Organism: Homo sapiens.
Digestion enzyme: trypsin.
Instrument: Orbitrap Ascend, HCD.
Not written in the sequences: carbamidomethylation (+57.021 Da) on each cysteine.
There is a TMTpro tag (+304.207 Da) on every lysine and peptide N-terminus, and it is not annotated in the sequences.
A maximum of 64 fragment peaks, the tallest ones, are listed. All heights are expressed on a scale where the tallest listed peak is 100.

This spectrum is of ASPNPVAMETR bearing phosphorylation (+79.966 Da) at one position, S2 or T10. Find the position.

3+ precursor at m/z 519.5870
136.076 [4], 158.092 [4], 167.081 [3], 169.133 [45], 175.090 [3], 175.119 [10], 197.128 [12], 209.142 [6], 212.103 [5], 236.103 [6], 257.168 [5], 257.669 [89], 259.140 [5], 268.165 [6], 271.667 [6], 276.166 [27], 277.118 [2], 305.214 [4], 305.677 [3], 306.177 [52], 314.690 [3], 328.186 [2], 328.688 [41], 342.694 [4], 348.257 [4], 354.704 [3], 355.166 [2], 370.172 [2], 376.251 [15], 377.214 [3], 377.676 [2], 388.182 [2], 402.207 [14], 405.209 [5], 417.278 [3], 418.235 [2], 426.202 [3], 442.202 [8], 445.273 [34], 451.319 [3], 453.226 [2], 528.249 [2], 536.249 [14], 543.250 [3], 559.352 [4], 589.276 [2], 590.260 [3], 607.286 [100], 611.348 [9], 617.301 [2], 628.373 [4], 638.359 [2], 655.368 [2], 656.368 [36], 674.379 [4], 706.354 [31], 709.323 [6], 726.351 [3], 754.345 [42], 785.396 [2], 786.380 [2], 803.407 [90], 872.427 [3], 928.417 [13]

The position is S2, as in AS[+79.9663]PNPVAMETR. With the modification on S2 there is a fit to y5+ at 607.286, b4+ at 754.345 and y7+ at 803.407; with it on T10 there is not.

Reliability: secure
Annotated peaks: 607.286 = y5+; 803.407 = y7+; 169.133 = int(PV-CO); 754.345 = b4+; 656.368 = b4-H3PO4+; 445.273 = b2-H3PO4+; 706.354 = y6+; 276.166 = y2+; 376.251 = b1+; 402.207 = y7++; 536.249 = y4+; 197.128 = int(PV); 175.119 = y1+; 268.165 = int(PVA); 212.103 = int(PN); 259.140 = y2-NH3+; 405.209 = y3+; 158.092 = y1-NH3+; 305.214 = whole tag; 348.257 = a1+; 543.250 = b2+; 590.260 = y5-NH3+; 726.351 = a4+; 388.182 = y3-NH3+; 786.380 = y7-NH3+; 528.249 = int(PVAME); 785.396 = y7-H2O+; 589.276 = y5-H2O+